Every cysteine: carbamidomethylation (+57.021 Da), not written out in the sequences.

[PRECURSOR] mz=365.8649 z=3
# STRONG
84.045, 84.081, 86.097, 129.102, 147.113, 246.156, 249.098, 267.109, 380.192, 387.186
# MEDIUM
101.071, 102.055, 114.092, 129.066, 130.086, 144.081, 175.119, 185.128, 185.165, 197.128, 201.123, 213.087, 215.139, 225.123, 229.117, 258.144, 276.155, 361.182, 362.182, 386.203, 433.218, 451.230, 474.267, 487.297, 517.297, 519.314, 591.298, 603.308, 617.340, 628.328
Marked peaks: imm. E-H2O = 84.045, imm. K-NH3 = 84.081, imm. L/I = 86.097, imm. Q = 101.071, a1 = 102.055, y1-H2O = 129.102, y1-NH3 = 130.086, y1 = 147.113, internal LA = 185.128, b2-H2O = 249.098, y2-H2O = 258.144, b2 = 267.109, y2 = 276.155, b3-H2O = 362.182, b3 = 380.192, y3-H2O = 386.203, y3-NH3 = 387.186, b4-H2O = 433.218, b4 = 451.230, y4 = 517.297, y5-NH3 = 628.328
Interpretation: EHLAQLQEK
Estimated probability: 99%
Modified residues: none | Calculated mass: 1094.5720 Da | Mass error: +0.8 ppm | Matched intensity: 67% | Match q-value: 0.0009 | Organism: Mus musculus | Precursor neutral mass: 1094.573 Da | Residues whose order the peaks leave open: E1-H2, L6-Q7

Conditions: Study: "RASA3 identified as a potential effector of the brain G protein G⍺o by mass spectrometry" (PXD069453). The sample material stems from Mus musculus. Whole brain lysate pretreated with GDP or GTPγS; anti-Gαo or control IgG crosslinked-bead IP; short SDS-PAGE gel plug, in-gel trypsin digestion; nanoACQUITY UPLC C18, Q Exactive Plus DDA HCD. Sample details: material: whole brain lysate immunoprecipitate; treatment: control IgG IP; extract: gel plug in-gel tryptic digest. The enzyme used for digestion was trypsin. Instrument: Q Exactive Plus.